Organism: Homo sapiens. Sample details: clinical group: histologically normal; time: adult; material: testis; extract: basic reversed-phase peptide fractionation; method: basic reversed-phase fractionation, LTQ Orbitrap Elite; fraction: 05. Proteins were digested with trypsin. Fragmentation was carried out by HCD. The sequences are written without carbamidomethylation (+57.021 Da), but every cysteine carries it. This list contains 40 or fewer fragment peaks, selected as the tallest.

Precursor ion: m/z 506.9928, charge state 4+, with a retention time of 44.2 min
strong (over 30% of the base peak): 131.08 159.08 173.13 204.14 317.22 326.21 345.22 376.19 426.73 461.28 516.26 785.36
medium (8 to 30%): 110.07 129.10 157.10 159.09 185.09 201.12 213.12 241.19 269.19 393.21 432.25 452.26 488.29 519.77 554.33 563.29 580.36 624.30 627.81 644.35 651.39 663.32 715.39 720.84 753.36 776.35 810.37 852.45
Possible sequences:
* GTPSIEDAESWHAKPM(ox)PR | 99%
PTMs: oxidation on M16 | Error: -0.0 ppm | Bonds covered: 11 of 17 | Protein's organism: Homo sapiens | Precursor neutral mass: 2023.942 Da | Order not shown by the fragments: G1-T2, P3-I5, P15-R18
Fragment annotation:
516.26,y4
785.36,y13++
159.08,b2
131.08,a2
426.73,y7++
720.84,y12++
159.09,imm(W)
651.39,y6-CH4SO
715.39,y6
563.29,y9++
452.26,y4-CH4SO
663.32,y11++
110.07,imm(H)
519.77,y8++
776.35,y13-H2O++
644.35,y5
627.81,y10++
852.45,y7
580.36,y5-CH4SO
753.36,y13-CH4SO++